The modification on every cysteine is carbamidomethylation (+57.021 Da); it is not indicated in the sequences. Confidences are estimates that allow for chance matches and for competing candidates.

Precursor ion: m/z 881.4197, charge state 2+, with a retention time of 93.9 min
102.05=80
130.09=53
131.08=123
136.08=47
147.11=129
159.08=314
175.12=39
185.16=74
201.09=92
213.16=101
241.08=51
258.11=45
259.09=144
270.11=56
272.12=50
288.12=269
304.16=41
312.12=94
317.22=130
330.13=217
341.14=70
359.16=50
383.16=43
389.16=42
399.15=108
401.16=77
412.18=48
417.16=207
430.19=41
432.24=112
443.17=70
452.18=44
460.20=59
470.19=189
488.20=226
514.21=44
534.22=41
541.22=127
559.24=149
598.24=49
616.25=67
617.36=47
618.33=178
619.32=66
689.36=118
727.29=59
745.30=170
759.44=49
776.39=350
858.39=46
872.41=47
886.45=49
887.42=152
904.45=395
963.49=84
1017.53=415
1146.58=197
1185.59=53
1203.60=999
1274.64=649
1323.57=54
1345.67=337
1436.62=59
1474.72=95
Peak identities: 147.11 = y(1); 317.22 = y(3); 432.24 = y(4); 618.33 = y(5); 689.36 = y(6); 776.39 = y(7); 904.45 = y(8); 1017.53 = y(9); 1146.58 = y(10); 1203.60 = y(11); 1274.64 = y(12); 1345.67 = y(13); 1474.72 = y(14); 159.08 = b(2); 288.12 = b(3); 417.16 = b(4); 488.20 = b(5); 559.24 = b(6); 616.25 = b(7); 745.30 = b(8); 858.39 = b(9); 130.09 = y(1)-NH3; 887.42 = y(8)-NH3; 1185.59 = y(11)-H2O; 270.11 = b(3)-H2O; 399.15 = b(4)-H2O; 470.19 = b(5)-H2O; 541.22 = b(6)-H2O; 598.24 = b(7)-H2O; 727.29 = b(8)-H2O; 131.08 = a(2); 389.16 = a(4); 460.20 = a(5); 872.41 = precursor-H2O++; 201.09 = internal AE; 241.08 = internal EE-H2O; 258.11 = internal AGE; 259.09 = internal EE; 272.12 = internal EAA; 312.12 = internal AEE-H2O; 330.13 = internal AEE; 401.16 = internal AEEA; 102.05 = imm(E)
Plausible peptides:
1. SAEEAAGEIQSAWDGIK	99%
PTMs: none; Formula: C75H116N20O29; Precursor error: +1.8 ppm; Share of listed intensity explained: 87%; Bonds covered: 14 of 16; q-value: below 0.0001; Measured neutral mass: 1760.825 Da; Order taken from the database: S1-A2, G15-I16

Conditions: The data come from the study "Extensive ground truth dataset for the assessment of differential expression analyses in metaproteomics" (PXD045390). Digestion of the proteins employed trypsin. Which instrument and fragmentation? Orbitrap Exploris 480 and HCD.